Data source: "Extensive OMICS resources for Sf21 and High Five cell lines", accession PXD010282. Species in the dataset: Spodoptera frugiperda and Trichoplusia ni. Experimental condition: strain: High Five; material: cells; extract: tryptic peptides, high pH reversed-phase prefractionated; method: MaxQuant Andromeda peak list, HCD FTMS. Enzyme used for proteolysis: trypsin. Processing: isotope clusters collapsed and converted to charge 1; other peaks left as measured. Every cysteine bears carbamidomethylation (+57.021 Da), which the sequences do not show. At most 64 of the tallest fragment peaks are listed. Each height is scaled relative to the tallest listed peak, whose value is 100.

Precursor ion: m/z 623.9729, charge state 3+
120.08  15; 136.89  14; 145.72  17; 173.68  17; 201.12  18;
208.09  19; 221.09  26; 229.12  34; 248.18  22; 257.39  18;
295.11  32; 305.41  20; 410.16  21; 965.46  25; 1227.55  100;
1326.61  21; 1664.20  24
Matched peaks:
| m/z | ion |
|---|---|
| 965.46 | y7 |
| 1227.55 | y9 +DF |
| 1326.61 | y10 +V |
| 229.12 | b2 +LD |
| 201.12 | a2 |
| 120.08 | Imm-F |
Top hit: LDTTLVDFTDMKWER - 90%
PTMs: none; Calculated monoisotopic mass: 1868.8978 Da; Explained intensity: 48%; Bond coverage: 4 of 14; Precursor neutral mass: 1868.897 Da